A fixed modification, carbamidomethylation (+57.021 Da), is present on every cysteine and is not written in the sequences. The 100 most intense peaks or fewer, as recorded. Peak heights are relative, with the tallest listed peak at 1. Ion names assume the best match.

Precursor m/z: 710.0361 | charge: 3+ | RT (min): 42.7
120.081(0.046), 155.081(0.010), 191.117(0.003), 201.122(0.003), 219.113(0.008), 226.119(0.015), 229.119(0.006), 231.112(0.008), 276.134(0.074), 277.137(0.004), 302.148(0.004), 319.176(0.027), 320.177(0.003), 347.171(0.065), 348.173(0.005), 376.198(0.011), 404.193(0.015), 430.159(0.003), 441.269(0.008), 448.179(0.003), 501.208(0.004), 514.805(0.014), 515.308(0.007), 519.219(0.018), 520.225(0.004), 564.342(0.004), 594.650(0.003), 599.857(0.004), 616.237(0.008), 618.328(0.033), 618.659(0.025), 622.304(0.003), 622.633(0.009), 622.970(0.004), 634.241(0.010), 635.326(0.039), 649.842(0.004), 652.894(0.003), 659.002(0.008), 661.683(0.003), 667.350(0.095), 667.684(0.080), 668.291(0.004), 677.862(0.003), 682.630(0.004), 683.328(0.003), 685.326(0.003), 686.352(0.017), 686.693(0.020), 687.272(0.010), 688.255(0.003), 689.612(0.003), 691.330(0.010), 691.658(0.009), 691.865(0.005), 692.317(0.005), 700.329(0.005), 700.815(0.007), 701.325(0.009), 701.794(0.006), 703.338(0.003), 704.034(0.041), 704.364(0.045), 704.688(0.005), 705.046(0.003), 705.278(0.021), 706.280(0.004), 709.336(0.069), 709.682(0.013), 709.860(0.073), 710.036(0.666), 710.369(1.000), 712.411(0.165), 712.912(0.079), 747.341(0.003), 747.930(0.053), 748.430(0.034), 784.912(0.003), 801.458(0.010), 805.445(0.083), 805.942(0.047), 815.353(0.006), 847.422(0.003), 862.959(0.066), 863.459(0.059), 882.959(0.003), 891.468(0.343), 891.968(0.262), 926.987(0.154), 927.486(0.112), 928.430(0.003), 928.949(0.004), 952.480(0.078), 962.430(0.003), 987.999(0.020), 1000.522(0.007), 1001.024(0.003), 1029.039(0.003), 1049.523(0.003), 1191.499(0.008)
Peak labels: {"441.269": "y8 2+", "514.805": "y9 2+", "564.342": "y10 2+", "599.857": "y11 2+", "712.411": "y13 2+", "747.930": "y14 2+", "805.445": "y15 2+", "862.959": "y16 2+", "891.468": "y17 2+", "926.987": "y18 2+", "618.328": "y18 3+", "1000.522": "y19 2+", "667.350": "y19 3+", "1029.039": "y20 2+", "686.352": "y20 3+", "276.134": "b3", "347.171": "b4", "404.193": "b5", "519.219": "b6", "634.241": "b7", "705.278": "b8", "882.959": "y17-NH3 2+", "501.208": "b6-H2O", "616.237": "b7-H2O", "687.272": "b8-H2O", "319.176": "a4", "376.198": "a5", "704.034": "prec-H2O 3+", "710.036": "prec 3+", "191.117": "int. FA-CO", "201.122": "int. SI", "219.113": "int. FA", "226.119": "int. PQ", "120.081": "F immonium", "277.137": "b3 isotope", "320.177": "a4 isotope", "348.173": "b4 isotope", "515.308": "y9 2+ isotope", "520.225": "b6 isotope", "618.659": "y18 3+ isotope", "667.684": "y19 3+ isotope", "704.364": "prec-H2O 3+ isotope", "706.280": "b8 isotope", "710.369": "prec 3+ isotope", "712.912": "y13 2+ isotope", "748.430": "y14 2+ isotope", "805.942": "y15 2+ isotope", "863.459": "y16 2+ isotope", "891.968": "y17 2+ isotope", "927.486": "y18 2+ isotope", "1001.024": "y19 2+ isotope"}
Ranked matches:
- AGFAGDDAPQAVFPSIVGRPR - 0.99
Mods: none | Chemical formula: C95H146N28O28 | Calculated mass: 2127.0861 Da | Error: +0.2 ppm | Precursor neutral mass: 2127.086 Da

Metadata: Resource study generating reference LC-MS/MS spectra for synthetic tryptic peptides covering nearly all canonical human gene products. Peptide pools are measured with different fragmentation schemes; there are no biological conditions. MS2 fragmentation method: HCD. Source: synthetic peptides.